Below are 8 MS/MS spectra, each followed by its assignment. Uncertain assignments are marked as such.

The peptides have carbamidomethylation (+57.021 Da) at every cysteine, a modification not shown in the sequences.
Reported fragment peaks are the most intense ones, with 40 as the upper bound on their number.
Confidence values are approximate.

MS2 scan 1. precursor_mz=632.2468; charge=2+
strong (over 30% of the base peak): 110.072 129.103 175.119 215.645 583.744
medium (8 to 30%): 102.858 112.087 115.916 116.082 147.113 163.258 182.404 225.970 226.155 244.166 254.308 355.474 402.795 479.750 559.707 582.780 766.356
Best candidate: no confident match

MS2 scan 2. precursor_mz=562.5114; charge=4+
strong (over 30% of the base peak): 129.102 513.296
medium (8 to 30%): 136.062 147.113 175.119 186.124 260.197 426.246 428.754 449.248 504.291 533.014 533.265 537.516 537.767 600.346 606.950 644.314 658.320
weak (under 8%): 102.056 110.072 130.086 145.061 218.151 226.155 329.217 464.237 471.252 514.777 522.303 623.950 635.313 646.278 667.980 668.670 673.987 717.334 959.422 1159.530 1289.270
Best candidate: no confident match

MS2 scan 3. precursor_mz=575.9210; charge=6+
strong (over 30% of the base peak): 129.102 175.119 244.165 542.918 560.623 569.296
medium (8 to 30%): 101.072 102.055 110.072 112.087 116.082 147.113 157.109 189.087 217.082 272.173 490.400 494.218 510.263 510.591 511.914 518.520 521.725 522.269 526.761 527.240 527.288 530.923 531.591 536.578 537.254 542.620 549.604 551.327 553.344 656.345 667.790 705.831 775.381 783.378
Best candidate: none found

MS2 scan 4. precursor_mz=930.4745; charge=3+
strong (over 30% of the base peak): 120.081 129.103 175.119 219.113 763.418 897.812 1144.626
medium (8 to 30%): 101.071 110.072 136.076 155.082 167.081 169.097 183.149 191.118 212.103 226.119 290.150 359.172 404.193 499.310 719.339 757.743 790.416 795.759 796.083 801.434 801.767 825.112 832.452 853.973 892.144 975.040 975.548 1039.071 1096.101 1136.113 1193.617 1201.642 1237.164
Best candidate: unidentified

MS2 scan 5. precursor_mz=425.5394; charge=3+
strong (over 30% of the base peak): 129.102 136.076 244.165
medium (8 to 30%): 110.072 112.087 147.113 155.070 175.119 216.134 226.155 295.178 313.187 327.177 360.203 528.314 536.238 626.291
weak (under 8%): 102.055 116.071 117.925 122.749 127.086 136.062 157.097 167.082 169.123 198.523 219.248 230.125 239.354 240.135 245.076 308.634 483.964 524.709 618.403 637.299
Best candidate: none found

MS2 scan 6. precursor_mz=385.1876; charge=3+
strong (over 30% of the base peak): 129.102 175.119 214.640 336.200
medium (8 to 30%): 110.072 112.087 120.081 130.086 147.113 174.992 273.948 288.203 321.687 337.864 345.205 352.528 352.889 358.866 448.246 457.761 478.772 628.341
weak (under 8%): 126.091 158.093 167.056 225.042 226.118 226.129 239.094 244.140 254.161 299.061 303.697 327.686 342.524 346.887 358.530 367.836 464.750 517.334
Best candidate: no peptide assigned

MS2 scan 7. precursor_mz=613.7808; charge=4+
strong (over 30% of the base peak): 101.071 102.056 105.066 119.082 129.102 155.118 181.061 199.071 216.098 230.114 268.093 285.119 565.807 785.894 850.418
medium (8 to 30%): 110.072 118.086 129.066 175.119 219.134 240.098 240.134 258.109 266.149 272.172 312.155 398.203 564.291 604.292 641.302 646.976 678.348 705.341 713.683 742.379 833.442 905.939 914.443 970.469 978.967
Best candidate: SQS(ph)IEQESQEKQHKNKDETV
Assignment confidence: 98%
PTMs: phosphorylation on S3
Precursor mass error: +1.1 ppm
Matched intensity: 40%
Protein's organism: Homo sapiens
Peaks accounted for:
m/z 118.086: y1
m/z 219.134: y2
m/z 705.341: y6
m/z 833.442: y7
m/z 678.348: y11++
m/z 742.379: y12++
m/z 785.894: y13++
m/z 850.418: y14++
m/z 914.443: y15++
m/z 978.967: y16++
m/z 216.098: b2
m/z 905.939: y15-NH3++
m/z 199.071: b2-NH3
m/z 285.119: b3-H3PO4
m/z 398.203: b4-H3PO4
m/z 101.071: immonium Q
m/z 102.056: immonium E
m/z 110.072: immonium H

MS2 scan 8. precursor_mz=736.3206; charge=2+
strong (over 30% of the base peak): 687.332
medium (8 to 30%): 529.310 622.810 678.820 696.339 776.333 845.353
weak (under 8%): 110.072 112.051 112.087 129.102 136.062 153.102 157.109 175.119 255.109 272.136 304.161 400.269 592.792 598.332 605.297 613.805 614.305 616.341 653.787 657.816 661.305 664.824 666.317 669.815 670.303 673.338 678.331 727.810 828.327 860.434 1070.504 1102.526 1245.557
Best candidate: not identified

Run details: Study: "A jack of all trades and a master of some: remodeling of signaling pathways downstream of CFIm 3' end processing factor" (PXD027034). The analysed material came from Homo sapiens. The measurements were made on Q Exactive HF.